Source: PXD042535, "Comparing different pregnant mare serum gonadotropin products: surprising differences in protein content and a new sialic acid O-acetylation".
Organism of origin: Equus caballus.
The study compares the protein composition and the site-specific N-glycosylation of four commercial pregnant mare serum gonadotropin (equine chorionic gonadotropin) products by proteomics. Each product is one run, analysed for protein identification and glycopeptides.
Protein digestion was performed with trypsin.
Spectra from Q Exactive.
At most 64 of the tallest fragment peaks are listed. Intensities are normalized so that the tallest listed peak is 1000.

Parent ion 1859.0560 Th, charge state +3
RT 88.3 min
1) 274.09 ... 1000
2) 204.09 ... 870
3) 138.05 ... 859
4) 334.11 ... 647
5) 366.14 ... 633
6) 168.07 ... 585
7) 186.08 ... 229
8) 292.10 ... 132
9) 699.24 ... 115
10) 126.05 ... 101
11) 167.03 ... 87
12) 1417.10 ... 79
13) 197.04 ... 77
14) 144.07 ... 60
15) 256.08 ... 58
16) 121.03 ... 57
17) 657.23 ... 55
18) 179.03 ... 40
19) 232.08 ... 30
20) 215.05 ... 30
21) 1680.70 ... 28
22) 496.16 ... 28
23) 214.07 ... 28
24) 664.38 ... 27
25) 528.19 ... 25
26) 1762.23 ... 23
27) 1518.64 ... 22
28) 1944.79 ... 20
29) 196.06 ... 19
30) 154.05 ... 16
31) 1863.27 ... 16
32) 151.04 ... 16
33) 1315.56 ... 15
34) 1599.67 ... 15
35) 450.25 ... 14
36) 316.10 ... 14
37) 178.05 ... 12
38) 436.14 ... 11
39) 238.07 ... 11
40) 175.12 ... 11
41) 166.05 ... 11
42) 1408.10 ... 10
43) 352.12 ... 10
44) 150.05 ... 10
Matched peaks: nothing assigned
Candidate: no confident match
Measured neutral mass: 5574.146 Da